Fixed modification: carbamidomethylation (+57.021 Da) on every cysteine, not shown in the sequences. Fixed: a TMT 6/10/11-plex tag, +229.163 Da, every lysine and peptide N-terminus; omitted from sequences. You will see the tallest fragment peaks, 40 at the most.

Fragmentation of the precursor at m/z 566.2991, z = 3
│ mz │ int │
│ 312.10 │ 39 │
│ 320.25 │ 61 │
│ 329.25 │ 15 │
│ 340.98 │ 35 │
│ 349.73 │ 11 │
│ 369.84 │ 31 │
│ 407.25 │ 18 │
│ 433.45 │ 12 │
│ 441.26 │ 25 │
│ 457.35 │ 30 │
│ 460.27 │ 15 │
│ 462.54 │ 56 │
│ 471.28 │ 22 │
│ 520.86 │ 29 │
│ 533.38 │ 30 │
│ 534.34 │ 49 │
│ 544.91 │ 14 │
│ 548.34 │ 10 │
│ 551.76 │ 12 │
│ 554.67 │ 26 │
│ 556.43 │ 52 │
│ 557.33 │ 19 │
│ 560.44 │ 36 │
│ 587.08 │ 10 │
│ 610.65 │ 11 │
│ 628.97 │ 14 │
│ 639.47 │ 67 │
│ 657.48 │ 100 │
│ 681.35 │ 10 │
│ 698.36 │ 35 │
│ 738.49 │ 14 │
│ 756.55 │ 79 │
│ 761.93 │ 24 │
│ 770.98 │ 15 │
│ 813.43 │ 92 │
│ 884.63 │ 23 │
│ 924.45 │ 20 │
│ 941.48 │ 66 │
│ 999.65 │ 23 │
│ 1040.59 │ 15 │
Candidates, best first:
1. LNVTVQDQEEHR: firm
Modifications: only the fixed ones
Elemental formula: C68[13C]4H118N21[15N]O25
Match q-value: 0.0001
Protein match: Ethanolamine kinase 1 (ETNK1, Q9HBU6)
Fragment ions:
- 312.10: y2+
- 441.26: y3+
- 698.36: y5+
- 349.73: y5++
- 813.43: y6+
- 407.25: y6++
- 941.48: y7+
- 471.28: y7++
- 1040.59: y8+
- 520.86: y8++
- 457.35: b2+
- 556.43: b3+
- 657.48: b4+
- 329.25: b4++
- 756.55: b5+
- 884.63: b6+
- 999.65: b7+
- 628.97: b9++
- 761.93: b11++
- 681.35: y5-NH3+
- 924.45: y7-NH3+
- 639.47: b4-H2O+
- 738.49: b5-H2O+
- 560.44: p-H2O+++
- 557.33: b3+ M+1

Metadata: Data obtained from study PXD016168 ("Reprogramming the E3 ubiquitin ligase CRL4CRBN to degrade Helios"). The sample material stems from Homo sapiens. Urea lysis, reduction/alkylation, methanol/chloroform precipitation, LysC/trypsin digestion, TMT 11-plex labelling, high-pH reversed-phase fractionation into 24 pooled fractions; nanoLC 190 min gradient on Orbitrap Fusion Lumos. The sample: run type: fraction series; strain: Jurkat; material: cells; health: T-cell acute lymphoblastic leukemia cell line; time: 4 hours; tmt channels: vehicle (DMSO) x3, ALV1 1 µM, ALV2 1 µM; fraction: 17. The peptides come from proteins digested with trypsin. The instrument was Orbitrap Fusion Lumos, and the fragmentation method was CID. The fragment scans are low resolution (about ±0.5 m/z).